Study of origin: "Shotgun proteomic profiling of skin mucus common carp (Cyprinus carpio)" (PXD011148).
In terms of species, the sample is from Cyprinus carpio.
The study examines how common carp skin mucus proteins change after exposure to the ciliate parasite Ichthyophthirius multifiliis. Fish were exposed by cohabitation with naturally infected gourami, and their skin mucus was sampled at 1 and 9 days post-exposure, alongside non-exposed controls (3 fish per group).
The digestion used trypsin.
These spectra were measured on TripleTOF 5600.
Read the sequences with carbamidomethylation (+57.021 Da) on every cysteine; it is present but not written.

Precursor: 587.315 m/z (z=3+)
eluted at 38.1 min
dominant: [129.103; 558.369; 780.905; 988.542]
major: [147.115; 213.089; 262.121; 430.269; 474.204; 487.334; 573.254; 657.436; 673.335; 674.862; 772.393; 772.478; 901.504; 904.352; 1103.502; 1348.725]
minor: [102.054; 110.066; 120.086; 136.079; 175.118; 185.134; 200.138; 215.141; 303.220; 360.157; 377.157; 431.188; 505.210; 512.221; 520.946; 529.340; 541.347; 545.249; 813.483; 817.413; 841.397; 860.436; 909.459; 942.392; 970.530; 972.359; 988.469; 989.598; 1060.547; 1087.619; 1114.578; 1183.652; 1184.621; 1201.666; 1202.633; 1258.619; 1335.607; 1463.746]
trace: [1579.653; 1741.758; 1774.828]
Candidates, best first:
- AKPDFNVSEDVAALRK, near certain
Modified residues: none | Calculated mass: 1758.9264 Da | Matched intensity: 66% | Bond coverage: 12 of 15 | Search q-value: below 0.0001 | Residues whose order the peaks leave open: A1-K2, A13-R15
Annotated peaks:
102.054 immonium E
129.103 y1-H2O
147.115 y1
200.138 b2
213.089 internal PD
360.157 internal PDF
487.334 y4
541.347 y5-NH3
558.369 y5
657.436 y6
673.335 b6
674.862 y12^2
772.393 b7
772.478 y7
780.905 y14^2
901.504 y8
970.530 y9-H2O
988.469 b9
988.542 y9
1087.619 y10
1103.502 b10
1183.652 y11-H2O
1184.621 y11-NH3
1201.666 y11
1348.725 y12
1463.746 y13